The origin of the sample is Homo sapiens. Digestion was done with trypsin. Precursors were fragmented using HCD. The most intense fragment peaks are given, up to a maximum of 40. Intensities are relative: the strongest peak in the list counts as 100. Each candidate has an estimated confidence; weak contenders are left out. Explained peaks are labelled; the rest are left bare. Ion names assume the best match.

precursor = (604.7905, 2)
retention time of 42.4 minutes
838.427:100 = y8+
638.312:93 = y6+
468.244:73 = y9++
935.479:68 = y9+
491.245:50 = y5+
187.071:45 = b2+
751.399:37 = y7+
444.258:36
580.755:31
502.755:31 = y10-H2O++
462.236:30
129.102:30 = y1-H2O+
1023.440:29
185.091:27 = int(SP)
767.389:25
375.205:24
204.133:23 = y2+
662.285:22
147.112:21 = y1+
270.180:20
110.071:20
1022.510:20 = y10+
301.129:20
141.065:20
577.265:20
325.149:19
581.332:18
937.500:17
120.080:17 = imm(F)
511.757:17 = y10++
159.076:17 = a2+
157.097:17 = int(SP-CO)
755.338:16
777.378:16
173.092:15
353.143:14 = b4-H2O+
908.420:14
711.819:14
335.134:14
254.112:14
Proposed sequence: AN(deam)SPSLFGTEGK, probability 99%
Mods: deamidation on N2 | Elemental formula: C52H81N13O20 | Monoisotopic mass: 1207.5721 Da | Precursor error: -4.7 ppm | Cleavages seen: 8 of 11 | From protein: SH3 domain-containing kinase-binding protein 1 (SH3KBP1, Q96B97) | Position in protein: 585-596 | Taxon: Homo sapiens | Precursor neutral mass: 1207.566 Da | Order not shown by the fragments: A1-N2, G8-E10